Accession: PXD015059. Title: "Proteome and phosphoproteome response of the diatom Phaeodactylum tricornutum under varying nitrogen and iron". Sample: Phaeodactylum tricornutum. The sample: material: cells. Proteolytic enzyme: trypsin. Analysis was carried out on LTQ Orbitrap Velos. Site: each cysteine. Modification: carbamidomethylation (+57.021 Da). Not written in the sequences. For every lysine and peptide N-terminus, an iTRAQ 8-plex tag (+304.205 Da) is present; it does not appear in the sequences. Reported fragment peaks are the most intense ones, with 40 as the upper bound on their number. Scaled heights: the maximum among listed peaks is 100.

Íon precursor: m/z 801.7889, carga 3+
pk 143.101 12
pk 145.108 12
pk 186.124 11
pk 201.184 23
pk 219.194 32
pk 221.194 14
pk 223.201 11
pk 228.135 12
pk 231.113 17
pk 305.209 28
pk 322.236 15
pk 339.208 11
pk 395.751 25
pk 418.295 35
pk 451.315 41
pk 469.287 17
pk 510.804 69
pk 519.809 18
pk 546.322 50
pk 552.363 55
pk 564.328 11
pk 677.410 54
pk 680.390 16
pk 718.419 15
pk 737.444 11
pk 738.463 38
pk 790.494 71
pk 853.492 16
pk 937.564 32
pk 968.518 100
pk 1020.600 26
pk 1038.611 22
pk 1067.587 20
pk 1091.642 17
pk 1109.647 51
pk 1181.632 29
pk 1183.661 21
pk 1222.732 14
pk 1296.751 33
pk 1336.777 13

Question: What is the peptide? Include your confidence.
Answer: TGTLLFTAINVN[+0.9840]DSVTK
Probability: 99%

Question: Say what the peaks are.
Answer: y1+ (451.315), y2+ (552.363), y4+ (738.463), y5+ (853.492), y6+ (968.518), y7+ (1067.587), y8+ (1181.632), b3+ (564.328), b4+ (677.410), b5+ (790.494), b6+ (937.564), b7+ (1038.611), b8+ (1109.647), b9+ (1222.732), b10+ (1336.777), b3-H2O+ (546.322), b7-H2O+ (1020.600), b8-H2O+ (1091.642), internal-IN (228.135)

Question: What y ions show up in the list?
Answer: y1, y2, y4, y5, y6, y7 and y8.

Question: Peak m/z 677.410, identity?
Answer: What appears at m/z 677.410 is b4+, namely the first 4 residues (TGTL), charge 1+.

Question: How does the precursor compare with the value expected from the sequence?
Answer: Error in ppm: -2.9 (calculated m/z 801.7912).

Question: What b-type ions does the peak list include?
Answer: b3, b4, b5, b6, b7, b8, b9 and b10.